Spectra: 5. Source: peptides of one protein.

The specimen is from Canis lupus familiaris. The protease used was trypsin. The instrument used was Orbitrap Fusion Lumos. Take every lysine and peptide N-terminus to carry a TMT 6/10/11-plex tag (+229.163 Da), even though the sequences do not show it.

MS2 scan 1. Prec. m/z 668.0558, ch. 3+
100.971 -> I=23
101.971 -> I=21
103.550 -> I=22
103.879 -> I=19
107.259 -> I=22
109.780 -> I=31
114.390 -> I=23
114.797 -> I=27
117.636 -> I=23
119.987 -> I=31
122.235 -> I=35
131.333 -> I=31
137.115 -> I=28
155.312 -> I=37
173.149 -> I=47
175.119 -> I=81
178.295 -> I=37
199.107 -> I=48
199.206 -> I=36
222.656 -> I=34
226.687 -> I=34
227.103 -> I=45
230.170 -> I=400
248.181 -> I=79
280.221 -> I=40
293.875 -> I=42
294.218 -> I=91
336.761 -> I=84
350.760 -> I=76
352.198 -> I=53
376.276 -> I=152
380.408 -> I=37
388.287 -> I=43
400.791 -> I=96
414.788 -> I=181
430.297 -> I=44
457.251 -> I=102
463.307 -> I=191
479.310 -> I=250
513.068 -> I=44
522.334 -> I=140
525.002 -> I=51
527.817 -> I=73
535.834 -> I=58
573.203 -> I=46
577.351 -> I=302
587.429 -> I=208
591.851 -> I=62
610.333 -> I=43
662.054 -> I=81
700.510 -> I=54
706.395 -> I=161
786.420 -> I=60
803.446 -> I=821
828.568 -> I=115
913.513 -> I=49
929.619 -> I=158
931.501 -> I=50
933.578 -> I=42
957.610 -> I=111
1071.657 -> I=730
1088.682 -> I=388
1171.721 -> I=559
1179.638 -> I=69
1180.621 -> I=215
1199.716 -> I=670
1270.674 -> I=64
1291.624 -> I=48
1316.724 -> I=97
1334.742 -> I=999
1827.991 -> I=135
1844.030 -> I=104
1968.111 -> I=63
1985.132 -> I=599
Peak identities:
- y1 +K, 376.276
- y2 +S, 463.307
- y3 +N, 577.351
- y4 +E, 706.395
- y5 +P, 803.446
- y6 +Q, 931.501
- b1 +K, 587.429
- b1++, 294.218
- b2 +I, 700.510
- b2++, 350.760
- b3 +Q, 828.568
- b3++, 414.788
- b4 +E, 957.610
- b4++, 479.310
- b5 +N, 1071.657
- b6 +Q, 1199.716
- y5-NH3, 786.420
- y6-H2O++, 457.251
- b5-NH3++, 527.817
- b6-NH3++, 591.851
- a4, 929.619
- a6, 1171.721
- parent-H2O+++, 662.054
- internal PE-CO, 199.107
- internal PE, 227.103
- cleaved tag, 230.170
Proposed sequence: KIQENQPENSK
Match confidence: 0.99

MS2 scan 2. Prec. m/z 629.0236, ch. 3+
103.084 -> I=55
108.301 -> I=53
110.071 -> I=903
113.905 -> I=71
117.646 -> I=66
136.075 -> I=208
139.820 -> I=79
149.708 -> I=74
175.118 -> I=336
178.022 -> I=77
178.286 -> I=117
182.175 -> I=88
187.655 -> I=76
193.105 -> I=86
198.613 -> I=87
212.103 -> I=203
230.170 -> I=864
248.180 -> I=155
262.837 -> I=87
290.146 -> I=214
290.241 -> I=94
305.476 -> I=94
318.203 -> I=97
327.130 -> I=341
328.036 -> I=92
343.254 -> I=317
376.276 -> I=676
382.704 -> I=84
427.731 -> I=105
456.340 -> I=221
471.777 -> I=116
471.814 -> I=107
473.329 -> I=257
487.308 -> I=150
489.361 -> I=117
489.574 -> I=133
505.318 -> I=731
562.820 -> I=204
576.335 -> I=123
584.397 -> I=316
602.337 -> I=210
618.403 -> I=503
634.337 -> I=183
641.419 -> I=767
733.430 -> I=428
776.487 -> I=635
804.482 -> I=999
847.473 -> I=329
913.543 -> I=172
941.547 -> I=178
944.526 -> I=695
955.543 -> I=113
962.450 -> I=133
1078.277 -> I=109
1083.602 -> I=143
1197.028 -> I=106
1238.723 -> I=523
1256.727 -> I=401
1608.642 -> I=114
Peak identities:
- y1 +K, 376.276
- y2 +E, 505.318
- y3 +I, 618.403
- y4 +D, 733.430
- y5 +N, 847.473
- y6 +P, 944.526
- b1 +L, 343.254
- b2 +L, 456.340
- b3 +Q, 584.397
- b4 +G, 641.419
- b5 +Y, 804.482
- b6 +H, 941.547
- b9++ +PND, 634.337
- y2-H2O, 487.308
- a5, 776.487
- a6, 913.543
- internal PN, 212.103
- internal PND, 327.130
- Imm-H, 110.071
- Imm-Y, 136.075
- cleaved tag, 230.170
Proposed sequence: LLQGYHPNDIEK
Match confidence: 0.99

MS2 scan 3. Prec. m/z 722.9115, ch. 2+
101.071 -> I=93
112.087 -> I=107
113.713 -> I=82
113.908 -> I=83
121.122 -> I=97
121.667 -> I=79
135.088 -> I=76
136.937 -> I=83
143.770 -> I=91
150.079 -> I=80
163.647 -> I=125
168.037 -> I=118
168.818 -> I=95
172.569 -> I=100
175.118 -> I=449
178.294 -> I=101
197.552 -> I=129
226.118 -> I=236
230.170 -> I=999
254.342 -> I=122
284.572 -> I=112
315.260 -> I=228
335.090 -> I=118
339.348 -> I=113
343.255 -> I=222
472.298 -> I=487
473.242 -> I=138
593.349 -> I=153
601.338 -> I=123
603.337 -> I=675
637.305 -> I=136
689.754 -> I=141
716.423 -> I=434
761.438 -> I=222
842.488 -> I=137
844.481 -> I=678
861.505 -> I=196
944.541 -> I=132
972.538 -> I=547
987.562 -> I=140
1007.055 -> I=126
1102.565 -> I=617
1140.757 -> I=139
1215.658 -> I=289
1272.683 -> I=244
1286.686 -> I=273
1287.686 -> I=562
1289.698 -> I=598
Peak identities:
- y1 +R, 175.118
- y5, 601.338
- y7 +LQ, 842.488
- y9 +EM, 1102.565
- b1 +L, 343.255
- b2 +E, 472.298
- b3 +M, 603.337
- b4 +L, 716.423
- b5 +Q, 844.481
- b6 +Q, 972.538
- a1, 315.260
- a6, 944.541
- Imm-Q, 101.071
- Imm-R-NH3, 112.087
- cleaved tag, 230.170
Proposed sequence: LEMLQQIANR
Match confidence: 0.99

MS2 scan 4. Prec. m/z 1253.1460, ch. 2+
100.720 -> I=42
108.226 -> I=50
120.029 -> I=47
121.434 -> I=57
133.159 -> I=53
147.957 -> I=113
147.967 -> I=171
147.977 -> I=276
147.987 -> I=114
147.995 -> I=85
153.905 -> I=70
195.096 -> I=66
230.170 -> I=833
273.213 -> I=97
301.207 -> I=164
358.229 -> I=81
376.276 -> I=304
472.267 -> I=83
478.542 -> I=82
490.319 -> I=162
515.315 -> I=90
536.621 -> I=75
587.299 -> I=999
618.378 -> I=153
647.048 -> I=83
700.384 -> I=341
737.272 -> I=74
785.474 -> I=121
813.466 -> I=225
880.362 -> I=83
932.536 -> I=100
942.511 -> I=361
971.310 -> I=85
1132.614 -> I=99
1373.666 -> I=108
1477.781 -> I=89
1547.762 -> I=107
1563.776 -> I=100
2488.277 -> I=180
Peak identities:
- y1 +K, 376.276
- y2 +N, 490.319
- y3 +Q, 618.378
- y6 +SNL, 932.536
- y8 +EA, 1132.614
- y13, 1563.776
- b1 +A, 301.207
- b2 +G, 358.229
- b3 +N, 472.267
- b4 +D, 587.299
- b5 +L, 700.384
- b6 +I, 813.466
- b7 +E, 942.511
- b12, 1373.666
- a1, 273.213
- a6, 785.474
- cleaved tag, 230.170
Proposed sequence: AGNDLIESSAGEEASNLQNK
Match confidence: 0.99

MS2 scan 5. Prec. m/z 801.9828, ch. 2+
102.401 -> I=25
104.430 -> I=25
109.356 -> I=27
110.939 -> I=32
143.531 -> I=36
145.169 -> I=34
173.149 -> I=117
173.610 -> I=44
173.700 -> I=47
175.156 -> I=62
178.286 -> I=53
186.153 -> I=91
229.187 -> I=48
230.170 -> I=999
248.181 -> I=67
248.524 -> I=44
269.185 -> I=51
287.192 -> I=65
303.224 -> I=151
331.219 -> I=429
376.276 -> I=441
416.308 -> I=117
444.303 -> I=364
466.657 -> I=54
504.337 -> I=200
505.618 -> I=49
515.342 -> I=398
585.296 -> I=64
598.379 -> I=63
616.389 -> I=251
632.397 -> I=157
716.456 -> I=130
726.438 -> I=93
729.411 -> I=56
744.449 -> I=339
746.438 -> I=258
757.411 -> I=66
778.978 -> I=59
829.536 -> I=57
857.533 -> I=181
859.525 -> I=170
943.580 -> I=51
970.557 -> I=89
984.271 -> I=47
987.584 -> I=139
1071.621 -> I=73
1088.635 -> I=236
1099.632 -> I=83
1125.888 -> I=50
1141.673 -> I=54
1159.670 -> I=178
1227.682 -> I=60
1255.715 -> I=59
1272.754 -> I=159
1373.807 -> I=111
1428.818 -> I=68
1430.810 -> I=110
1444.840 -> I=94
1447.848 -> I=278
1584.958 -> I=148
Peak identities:
- y1 +K, 376.276
- y2 +Q, 504.337
- y3 +Q, 632.397
- y4 +N, 746.438
- y5 +L, 859.525
- y6 +Q, 987.584
- y7 +T, 1088.635
- y8 +A, 1159.670
- y9 +L, 1272.754
- b1 +T, 331.219
- b2 +L, 444.303
- b3 +A, 515.342
- b4 +T, 616.389
- b5 +Q, 744.449
- b6 +L, 857.533
- b8 +NQ, 1099.632
- y4-NH3, 729.411
- y6-NH3, 970.557
- b4-H2O, 598.379
- b5-H2O, 726.438
- a1, 303.224
- a2, 416.308
- a5, 716.456
- a6, 829.536
- cleaved tag, 230.170
Proposed sequence: TLATQLNQQK
Match confidence: 0.99

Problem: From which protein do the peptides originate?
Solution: Dystonin (DST, A0A8C0N4J9).